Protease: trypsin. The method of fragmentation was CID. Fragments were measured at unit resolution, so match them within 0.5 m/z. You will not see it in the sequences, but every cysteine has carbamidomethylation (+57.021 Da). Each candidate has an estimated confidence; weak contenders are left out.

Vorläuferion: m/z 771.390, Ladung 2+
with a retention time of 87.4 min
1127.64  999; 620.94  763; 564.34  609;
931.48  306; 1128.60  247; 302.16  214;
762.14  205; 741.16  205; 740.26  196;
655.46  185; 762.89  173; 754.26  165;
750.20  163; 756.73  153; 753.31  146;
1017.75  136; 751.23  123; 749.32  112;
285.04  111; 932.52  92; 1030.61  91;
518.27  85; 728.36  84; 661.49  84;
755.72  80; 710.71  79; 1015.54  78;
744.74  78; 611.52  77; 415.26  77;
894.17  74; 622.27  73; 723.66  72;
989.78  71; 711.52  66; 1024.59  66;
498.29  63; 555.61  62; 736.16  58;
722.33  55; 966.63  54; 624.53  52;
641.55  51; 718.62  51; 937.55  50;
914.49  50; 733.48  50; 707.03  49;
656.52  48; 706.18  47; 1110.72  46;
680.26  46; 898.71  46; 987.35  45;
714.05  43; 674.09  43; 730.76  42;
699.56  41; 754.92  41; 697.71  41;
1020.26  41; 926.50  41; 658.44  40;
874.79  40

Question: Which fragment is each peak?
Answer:
* 518.27 = y4
* 655.46 = y5
* 931.48 = y7
* 1030.61 = y8
* 1127.64 = y9
* 564.34 = y9(2+)
* 620.94 = y10(2+)
* 302.16 = b2
* 415.26 = b3
* 1024.59 = b8
* 914.49 = y7-NH3
* 656.52 = y5 13C
* 932.52 = y7 13C
* 1128.60 = y9 13C

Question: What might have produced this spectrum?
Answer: WDIPVYLHQNEK [99%]

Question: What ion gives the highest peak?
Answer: Assignment for m/z 1127.64: y9, i.e. the last 9 residues (PVYLHQNEK), charge 1+.

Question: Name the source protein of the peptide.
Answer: Probable metallo-hydrolase YqgX (yqgX, P54501), residues 70 to 81.

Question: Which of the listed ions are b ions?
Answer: b2, b3 and b8.